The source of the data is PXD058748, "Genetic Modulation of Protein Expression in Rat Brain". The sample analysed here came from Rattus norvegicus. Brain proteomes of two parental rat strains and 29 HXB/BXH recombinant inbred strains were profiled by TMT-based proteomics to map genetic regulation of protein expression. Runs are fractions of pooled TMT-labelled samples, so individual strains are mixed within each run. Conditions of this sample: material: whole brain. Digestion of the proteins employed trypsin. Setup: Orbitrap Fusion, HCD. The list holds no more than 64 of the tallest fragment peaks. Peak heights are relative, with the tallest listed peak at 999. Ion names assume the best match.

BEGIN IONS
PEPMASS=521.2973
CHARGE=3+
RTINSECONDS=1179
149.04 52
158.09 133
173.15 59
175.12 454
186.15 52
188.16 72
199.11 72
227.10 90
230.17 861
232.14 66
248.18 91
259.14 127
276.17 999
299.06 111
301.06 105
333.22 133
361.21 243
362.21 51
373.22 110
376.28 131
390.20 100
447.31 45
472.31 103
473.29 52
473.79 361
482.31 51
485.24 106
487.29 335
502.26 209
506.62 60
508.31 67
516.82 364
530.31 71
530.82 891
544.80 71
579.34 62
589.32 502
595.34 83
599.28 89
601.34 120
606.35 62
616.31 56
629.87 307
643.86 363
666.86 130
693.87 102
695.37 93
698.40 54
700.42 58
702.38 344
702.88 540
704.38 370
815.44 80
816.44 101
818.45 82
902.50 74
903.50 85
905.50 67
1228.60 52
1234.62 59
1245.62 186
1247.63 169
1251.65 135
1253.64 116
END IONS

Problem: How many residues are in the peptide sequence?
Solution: Number of residues: 9.

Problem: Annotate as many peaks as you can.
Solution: y1 +R = 175.12, y2 +T = 276.17, y4 +PE = 502.26, y5 +N = 616.31, y6++ +K[+229.1629] = 487.29, y7++ +D = 544.80, y8++ +L = 601.34, b1 +[+229.1629]-M = 361.21, b3 +LD = 589.32, b4++ +K[+229.1629] = 473.79, b5++ +N = 530.82, b6++ +P = 579.34, b7++ +E = 643.86, y1-NH3 = 158.09, y2-NH3 = 259.14, y4-NH3 = 485.24, y5-NH3 = 599.28, a1 = 333.22, internal PE-CO = 199.11, internal PE = 227.10, internal K[+229.1629]N = 472.31, internal DK[+229.1629] = 473.29, internal K[+229.1629]NPE = 698.40, internal LDK[+229.1629]N = 700.42, tag ion = 230.17

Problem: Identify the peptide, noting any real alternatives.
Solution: {"[+229.1629]-MLDK[+229.1629]NPETR": "very strong"}

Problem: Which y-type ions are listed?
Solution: y1, y2, y4, y5, y6, y7 and y8.